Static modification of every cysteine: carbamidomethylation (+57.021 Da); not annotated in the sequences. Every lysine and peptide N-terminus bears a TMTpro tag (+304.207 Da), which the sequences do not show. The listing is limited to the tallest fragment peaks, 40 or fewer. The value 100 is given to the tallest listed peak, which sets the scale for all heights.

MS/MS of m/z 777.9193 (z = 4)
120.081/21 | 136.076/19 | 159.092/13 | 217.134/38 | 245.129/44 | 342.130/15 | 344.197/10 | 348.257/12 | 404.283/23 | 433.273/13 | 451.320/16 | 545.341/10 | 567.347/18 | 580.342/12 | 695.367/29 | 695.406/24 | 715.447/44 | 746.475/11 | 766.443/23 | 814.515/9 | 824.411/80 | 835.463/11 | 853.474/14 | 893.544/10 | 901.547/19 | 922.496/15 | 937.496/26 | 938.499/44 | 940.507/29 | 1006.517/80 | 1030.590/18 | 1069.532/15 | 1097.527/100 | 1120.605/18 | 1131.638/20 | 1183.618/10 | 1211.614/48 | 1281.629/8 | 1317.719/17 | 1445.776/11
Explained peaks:
ion	m/z
y5	545.341
y7 +GL	715.447
y8 +V	814.515
y9 +S	901.547
y10 +E	1030.590
y11 +T	1131.638
y12 +W	1317.719
y13 +Q	1445.776
b1 +V	404.283
b2 +Y	567.347
b3 +Q	695.406
b4 +A	766.443
b5 +S	853.474
b6 +S	940.507
b9 +PDE	1281.629
b5-H2O	835.463
b6-H2O	922.496
internal-PDE	342.130
immonium Y	136.076
immonium W	159.092
Interpretation: VYQASSPDEVALVQWTESVGLTLVGR
How sure: 0.99
Molecular formula: C133[13C]7H223N33[15N]2O44 | Monoisotopic mass: 3107.6464 Da | Error: +0.6 ppm | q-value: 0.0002 | Stretches of unproven order: P7-E9, V10-V13, G20-L21, T22-R26

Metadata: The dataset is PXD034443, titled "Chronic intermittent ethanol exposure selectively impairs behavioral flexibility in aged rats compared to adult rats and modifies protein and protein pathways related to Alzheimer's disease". The sample derives from Rattus norvegicus. The peptides result from digestion with trypsin. Recorded on Q Exactive HF.